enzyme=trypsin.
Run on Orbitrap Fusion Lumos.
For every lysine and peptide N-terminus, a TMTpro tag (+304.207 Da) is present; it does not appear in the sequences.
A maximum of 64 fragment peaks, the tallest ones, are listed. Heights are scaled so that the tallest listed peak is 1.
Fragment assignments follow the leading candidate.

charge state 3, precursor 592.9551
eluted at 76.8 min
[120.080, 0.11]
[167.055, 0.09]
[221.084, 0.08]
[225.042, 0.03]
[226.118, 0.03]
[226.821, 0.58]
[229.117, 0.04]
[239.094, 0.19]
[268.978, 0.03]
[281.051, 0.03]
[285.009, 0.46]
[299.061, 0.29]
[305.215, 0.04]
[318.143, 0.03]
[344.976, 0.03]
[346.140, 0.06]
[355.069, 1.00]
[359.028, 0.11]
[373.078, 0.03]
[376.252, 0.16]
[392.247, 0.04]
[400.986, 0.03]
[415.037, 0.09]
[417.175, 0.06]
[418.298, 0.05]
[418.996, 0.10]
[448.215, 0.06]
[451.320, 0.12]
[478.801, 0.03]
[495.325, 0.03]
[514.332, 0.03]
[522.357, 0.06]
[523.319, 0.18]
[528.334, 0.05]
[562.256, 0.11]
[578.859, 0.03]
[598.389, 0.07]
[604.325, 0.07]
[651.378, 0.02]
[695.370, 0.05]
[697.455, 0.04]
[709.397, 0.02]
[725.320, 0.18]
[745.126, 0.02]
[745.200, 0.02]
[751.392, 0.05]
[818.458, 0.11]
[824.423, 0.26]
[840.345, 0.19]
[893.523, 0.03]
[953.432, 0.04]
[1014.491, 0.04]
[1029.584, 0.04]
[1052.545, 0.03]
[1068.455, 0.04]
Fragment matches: 120.080 imm. F; 305.215 cleaved tag; 376.252 b1; 448.215 y4; 495.325 a2; 523.319 b2; 562.256 y5; 709.397 b3; 725.320 y6; 824.423 b4; 840.345 y7; 953.432 y8; 1068.455 y9
Proposed peptides:
#1 AFWDIDYNSGER 99%
Modifications: only the fixed ones
Calculated monoisotopic mass: 1775.8440 Da
Precursor mass error: -0.3 ppm
Matched intensity: 25%
Residues whose order the peaks leave open: S9-R12